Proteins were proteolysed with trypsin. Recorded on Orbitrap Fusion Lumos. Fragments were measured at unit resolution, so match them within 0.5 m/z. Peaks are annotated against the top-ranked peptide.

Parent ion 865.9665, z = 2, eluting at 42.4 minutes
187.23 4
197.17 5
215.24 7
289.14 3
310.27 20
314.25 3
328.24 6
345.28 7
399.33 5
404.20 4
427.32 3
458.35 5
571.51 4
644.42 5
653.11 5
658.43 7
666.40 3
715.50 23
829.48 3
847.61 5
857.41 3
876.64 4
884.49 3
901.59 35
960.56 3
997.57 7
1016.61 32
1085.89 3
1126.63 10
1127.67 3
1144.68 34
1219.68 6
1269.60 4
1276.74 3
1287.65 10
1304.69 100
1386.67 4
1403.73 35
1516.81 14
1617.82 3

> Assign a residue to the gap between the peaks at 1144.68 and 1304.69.
It works out to 160.01, which fits cysteine (C) with carbamidomethylation (residue mass 160.03).

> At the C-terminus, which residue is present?
Arginine, i.e. R.

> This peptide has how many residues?
Residue count: 15.

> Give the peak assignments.
ion	m/z
y3	345.28
y4	458.35
y5	571.51
y6	658.43
y8	901.59
y9	1016.61
y10	1144.68
y11	1304.69
y11(2+)	653.11
y12	1403.73
y13	1516.81
y14	1617.82
b2	215.24
b4	427.32
y8-17	884.49
y10-18	1126.63
y11-17	1287.65
b2-18	197.17
b3-18	310.27
a2	187.23
a4	399.33
y7 or b6	715.50

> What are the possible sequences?
ITLVC(cam)QDWGSLLGLR [0.99]